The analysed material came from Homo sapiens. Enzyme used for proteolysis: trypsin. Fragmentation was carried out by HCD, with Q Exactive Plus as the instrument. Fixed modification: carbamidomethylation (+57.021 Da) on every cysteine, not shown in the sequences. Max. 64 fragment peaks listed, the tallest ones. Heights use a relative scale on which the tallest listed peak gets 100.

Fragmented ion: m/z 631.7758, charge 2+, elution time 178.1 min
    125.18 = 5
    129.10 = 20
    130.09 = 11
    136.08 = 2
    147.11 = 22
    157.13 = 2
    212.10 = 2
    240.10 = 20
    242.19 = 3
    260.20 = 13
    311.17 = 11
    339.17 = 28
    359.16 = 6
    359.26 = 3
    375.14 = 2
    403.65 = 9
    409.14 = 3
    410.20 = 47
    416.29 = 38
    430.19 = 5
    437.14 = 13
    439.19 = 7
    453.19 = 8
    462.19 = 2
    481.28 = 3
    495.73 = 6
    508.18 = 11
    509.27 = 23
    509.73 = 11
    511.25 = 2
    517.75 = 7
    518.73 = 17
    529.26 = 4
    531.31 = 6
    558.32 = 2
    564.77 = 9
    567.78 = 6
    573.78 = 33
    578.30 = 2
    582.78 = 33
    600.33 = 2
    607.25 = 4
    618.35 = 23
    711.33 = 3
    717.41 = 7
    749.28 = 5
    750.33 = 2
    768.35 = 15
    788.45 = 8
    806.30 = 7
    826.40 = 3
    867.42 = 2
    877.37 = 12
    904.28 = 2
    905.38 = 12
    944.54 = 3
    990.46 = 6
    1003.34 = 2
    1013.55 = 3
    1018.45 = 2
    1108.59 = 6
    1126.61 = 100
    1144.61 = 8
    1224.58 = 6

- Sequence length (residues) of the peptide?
  The peptide is 12 residues long.

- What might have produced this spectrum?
  AS[+79.9663]GVAVS[+79.9663]DGVIK, 99%

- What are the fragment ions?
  {"416.29": "y4", "582.78": "precursor-H3PO4 2+", "147.11": "y1", "129.10": "y1-H2O", "260.20": "y2", "905.38": "b10-H3PO4", "130.09": "y1-NH3", "806.30": "b9-H3PO4", "531.31": "y5", "749.28": "b8-H3PO4", "359.26": "y3", "242.19": "y2-H2O", "1003.34": "b10", "904.28": "b9", "1018.45": "b11-H3PO4", "600.33": "y6-H3PO4"}